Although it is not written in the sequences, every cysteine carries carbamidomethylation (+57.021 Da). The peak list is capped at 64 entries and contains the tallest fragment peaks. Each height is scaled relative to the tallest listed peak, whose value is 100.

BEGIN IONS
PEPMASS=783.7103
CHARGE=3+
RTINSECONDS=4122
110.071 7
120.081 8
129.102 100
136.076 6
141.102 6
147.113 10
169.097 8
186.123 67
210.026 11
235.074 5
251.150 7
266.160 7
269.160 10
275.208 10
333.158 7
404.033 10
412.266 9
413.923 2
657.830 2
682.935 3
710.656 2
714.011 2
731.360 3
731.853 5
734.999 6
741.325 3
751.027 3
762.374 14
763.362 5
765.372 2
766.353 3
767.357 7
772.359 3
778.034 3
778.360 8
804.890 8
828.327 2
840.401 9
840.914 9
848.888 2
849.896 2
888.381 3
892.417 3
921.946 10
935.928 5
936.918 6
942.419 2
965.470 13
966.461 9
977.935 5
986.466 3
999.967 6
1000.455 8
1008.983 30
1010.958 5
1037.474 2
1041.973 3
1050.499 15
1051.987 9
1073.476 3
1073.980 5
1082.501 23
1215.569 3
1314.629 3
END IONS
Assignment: GKM[+15.9949]SSYAFFVQTCREEHKK
Confidence: 99%
Formula: C102H157N29O31S2
Mass error: +2.1 ppm
Bond coverage: 13 of 18
Measured neutral mass: 2348.109 Da
Peak annotations:
- 129.102: y1-H2O
- 186.123: b2
- 1008.983: y16²⁺
- 1082.501: y17²⁺
- 1050.499: y17-CH4SO²⁺
- 762.374: p-CH4SO³⁺
- 965.470: y15²⁺
- 269.160: b3-CH4SO
- 921.946: y14²⁺
- 275.208: y2
- 147.113: y1
- 412.266: y3
- 840.401: b14²⁺
- 1000.455: y16-NH3²⁺
- 169.097: b2-NH3
- 804.890: y12²⁺
- 120.081: imm. F
- 333.158: b3
- 110.071: imm. H
- 266.160: int(HK)
- 999.967: y16-H2O²⁺
- 136.076: imm. Y
- 235.074: int(M[+15.9949]S)
- 1073.980: y17-NH3²⁺
- 731.360: y11²⁺
- 778.034: p-NH3³⁺
- 888.381: b8
- 1215.569: y9
- 1073.476: y17-H2O²⁺
- 741.325: b7
- 986.466: y7
- 657.830: y10²⁺

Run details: Sample origin: Homo sapiens. Conditions of this sample: strain: primary erythroid progenitor (CFU-E) cells; material: whole cell lysate; clinical group: healthy donor; treatment: unstimulated, growth factor deprived; method: label-free LC-MS/MS, Q Exactive. enzyme=trypsin. Fragmentation method: HCD.